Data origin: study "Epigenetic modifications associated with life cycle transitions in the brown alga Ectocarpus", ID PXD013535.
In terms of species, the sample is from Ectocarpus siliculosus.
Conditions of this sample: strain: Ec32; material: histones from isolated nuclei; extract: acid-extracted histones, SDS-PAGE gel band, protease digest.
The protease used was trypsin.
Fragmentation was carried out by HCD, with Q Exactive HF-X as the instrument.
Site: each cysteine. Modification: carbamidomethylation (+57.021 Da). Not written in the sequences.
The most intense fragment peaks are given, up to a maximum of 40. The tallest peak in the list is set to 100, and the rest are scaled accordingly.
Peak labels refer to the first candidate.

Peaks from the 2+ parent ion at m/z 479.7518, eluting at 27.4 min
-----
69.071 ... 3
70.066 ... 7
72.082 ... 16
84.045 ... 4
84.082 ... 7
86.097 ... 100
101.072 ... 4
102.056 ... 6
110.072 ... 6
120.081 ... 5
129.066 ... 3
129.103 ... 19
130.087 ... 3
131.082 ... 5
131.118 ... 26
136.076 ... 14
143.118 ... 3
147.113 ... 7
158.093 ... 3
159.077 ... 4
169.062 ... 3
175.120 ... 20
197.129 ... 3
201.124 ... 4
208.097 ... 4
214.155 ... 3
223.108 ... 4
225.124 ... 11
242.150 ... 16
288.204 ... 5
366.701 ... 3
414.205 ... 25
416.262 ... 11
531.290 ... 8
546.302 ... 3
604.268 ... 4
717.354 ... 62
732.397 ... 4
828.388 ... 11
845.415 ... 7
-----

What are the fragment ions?
175.120 y(1) +R, 288.204 y(2) +L, 416.262 y(3) +Q, 531.290 y(4) +D, 717.354 y(6) +GE, 845.415 y(7) +Q, 242.150 b(2) +IQ, 158.093 y(1)-NH3, 828.388 y(7)-NH3, 414.205 y(7)-H2O²⁺, 225.124 b(2)-NH3, 214.155 a(2), 84.045 imm E-H2O, 86.097 imm L/I, 101.072 imm Q, 102.056 imm E

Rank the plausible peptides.
IQGEDQLR
Match confidence: near certain

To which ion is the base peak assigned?
The peak at m/z 86.097 comes from imm L/I, that is, the immonium ion of leucine or isoleucine.

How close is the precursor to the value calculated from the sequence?
m/z calculated: 479.7513. Resulting error: +1.1 ppm.

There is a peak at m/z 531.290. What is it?
At m/z 531.290: y(4), corresponding to the last 4 residues (DQLR), charge 1+.